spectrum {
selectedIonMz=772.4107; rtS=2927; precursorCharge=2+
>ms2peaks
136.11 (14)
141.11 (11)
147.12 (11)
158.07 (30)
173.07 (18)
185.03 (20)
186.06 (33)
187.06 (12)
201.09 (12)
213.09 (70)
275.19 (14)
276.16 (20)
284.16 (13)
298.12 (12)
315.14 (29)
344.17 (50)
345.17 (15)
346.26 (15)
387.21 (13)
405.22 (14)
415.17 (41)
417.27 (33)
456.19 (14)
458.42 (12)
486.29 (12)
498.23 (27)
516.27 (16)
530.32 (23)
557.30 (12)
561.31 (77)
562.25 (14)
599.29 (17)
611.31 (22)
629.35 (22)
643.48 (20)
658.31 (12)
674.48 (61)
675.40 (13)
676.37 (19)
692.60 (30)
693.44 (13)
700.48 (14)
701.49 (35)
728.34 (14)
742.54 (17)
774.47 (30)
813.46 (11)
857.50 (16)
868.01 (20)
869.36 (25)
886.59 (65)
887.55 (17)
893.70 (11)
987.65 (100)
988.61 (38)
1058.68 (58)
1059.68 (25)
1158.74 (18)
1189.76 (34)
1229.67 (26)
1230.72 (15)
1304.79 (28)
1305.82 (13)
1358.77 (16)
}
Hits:
1) AAPDMATIVLGVETR (99%)
Mods: none | Elemental formula: C66H114N18O22S | Mass error: -0.5 ppm | Share of listed intensity explained: 45%
Identified fragments: 158.07: y1-NH3, 276.16: y2, 387.21: y3-H2O or y7 2+, 405.22: y3, 486.29: b5, 557.30: b6, 561.31: y5, 562.25: y5 13C, 658.31: b7, 674.48: y6, 675.40: y6 13C, 692.60: y13-H2O 2+, 701.49: y13 2+, 886.59: y8, 887.55: y8 13C, 987.65: y9, 988.61: y9 13C, 1058.68: y10, 1059.68: y10 13C, 1189.76: y11, 1304.79: y12, 1305.82: y12 13C

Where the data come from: Sample conditions: organism: Ruminiclostridium cellulolyticum + Desulfovibrio vulgaris + Methanospirillum hungatei + Methanosaeta concilii; strain: H10 + Hildenborough + JF-1 + GP6; material: cells (quad-culture cell pellet); medium: modified VM medium with 10 g/L cellulose. Proteins were subjected to digestion with trypsin. Spectra were recorded on LTQ Orbitrap Elite using HCD fragmentation. Fragments were measured at unit resolution, so match them within 0.5 m/z.